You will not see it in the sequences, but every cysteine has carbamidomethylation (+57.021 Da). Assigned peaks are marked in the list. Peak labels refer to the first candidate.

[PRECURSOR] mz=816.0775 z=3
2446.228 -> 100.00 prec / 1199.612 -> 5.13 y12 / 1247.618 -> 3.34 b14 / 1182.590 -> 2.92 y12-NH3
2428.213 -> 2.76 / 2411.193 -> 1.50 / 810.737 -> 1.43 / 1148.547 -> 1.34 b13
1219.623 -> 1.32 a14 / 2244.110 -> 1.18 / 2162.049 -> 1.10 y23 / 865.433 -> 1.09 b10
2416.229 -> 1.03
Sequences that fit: {"GARGPQGPSGP[+15.9949]P[+15.9949]GVP[+15.9949]GSP[+15.9949]GSSRPGLR": "10%", "GARGPQGPSGP[+15.9949]P[+15.9949]GVP[+15.9949]GSPGSSRP[+15.9949]GLR": "10%", "GARGPQGPSGP[+15.9949]P[+15.9949]GVPGSP[+15.9949]GSSRP[+15.9949]GLR": "10%"}
Localization is not certain.
Precursor neutral mass: 2445.211 Da

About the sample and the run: The material is from Homo sapiens. Experimental condition: material: laser-microdissected glomeruli (FFPE kidney biopsy); clinical group: C3 glomerulonephritis. enzyme=trypsin.